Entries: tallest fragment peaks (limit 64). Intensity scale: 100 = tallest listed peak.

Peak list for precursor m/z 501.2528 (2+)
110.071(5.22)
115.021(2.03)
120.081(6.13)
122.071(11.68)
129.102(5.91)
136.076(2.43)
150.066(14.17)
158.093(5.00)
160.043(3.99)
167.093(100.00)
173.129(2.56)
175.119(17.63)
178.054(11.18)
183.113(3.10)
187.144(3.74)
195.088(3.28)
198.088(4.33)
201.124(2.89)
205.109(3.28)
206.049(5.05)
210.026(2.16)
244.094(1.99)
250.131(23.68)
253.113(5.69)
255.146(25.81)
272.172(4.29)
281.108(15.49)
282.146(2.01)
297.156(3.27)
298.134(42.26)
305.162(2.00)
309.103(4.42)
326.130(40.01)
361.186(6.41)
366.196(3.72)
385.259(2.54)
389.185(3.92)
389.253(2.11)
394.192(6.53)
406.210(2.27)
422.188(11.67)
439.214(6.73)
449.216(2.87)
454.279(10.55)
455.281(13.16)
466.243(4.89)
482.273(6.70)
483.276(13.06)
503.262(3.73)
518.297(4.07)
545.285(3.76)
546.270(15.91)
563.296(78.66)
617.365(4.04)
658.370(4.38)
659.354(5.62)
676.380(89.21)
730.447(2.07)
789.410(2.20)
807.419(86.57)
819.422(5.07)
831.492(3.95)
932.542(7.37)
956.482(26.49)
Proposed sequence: (+57.02)-HMLPSGFR, probability 0.60; or H(+57.02)MLPSGFR, probability 0.30
Positional isomers that this scan does not fully resolve.
Protein: Large ribosomal subunit protein eL32 (Rpl32, P62911)
Protein positions: 68-75
Organism: Mus musculus
Observed mass: 1000.491 Da
Marked peaks for the first candidate: 175.119 y1+, 466.243 y4+, 563.296 y5+, 676.380 y6+, 807.419 y7+, 195.088 b1+, 326.130 b2+, 439.214 b3+, 158.093 y1-NH3+, 305.162 y2-NH3+, 449.216 y4-NH3+, 545.285 y5-H2O+, 546.270 y5-NH3+, 658.370 y6-H2O+, 659.354 y6-NH3+, 789.410 y7-H2O+, 167.093 a1+, 298.134 a2+, 389.185 internal PSGF, 110.071 H immonium, 120.081 F immonium

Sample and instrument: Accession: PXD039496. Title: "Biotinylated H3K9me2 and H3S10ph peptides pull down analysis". The sample is from Mus musculus. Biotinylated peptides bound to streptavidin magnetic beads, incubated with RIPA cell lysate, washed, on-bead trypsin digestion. The protein sample was treated with trypsin for digestion. Instrument = Orbitrap Fusion Lumos. Fragment peaks have been charge-reduced to 1+ wherever their charge could be determined.